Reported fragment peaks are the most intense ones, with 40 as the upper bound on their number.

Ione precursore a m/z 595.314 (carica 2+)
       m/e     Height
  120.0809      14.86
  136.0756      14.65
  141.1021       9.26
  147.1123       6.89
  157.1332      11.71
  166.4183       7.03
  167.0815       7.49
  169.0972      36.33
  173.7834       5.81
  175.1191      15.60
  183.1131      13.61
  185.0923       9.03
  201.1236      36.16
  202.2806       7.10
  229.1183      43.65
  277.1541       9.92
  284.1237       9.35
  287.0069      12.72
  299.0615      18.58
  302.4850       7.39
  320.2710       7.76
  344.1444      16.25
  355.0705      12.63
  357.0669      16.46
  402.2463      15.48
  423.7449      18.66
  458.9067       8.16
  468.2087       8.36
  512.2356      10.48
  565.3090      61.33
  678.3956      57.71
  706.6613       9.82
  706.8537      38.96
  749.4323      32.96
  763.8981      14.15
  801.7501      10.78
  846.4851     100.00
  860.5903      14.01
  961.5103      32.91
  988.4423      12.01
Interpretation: LDDPALYLNR (0.99)
Mods: none | Chemical formula: C53H84N14O17 | Calculated mass: 1188.6139 Da | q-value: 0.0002 | Source protein: Polyphosphate kinase (ppk, A0A2K8UET6) | Protein positions: 31-40 | Observed mass: 1188.613 Da | Order not fixed by the main ion series: L1-D2, L8-N9
Fragment assignments:
* 136.0756 = Y immonium
* 141.1021 = PA-CO internal
* 169.0972 = PA internal
* 175.1191 = y1
* 201.1236 = a2
* 229.1183 = b2
* 277.1541 = LY internal
* 284.1237 = DPA internal
* 344.1444 = b3
* 402.2463 = y3
* 423.7449 = y7++
* 512.2356 = b5
* 565.3090 = y4
* 678.3956 = y5
* 749.4323 = y6
* 846.4851 = y7
* 961.5103 = y8

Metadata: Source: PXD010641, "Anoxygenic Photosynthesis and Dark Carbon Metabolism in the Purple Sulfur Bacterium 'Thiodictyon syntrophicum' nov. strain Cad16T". The sample under study is from Candidatus Thiodictyon syntrophicum str. Cad16. Cell pellets lysed in sodium deoxycholate, sonicated, digested with iST kit; nanoLC C18 column, Q Exactive DDA, label-free quantification with MaxQuant. Digested with trypsin. MS2 spectra: HCD, acquired on Q Exactive.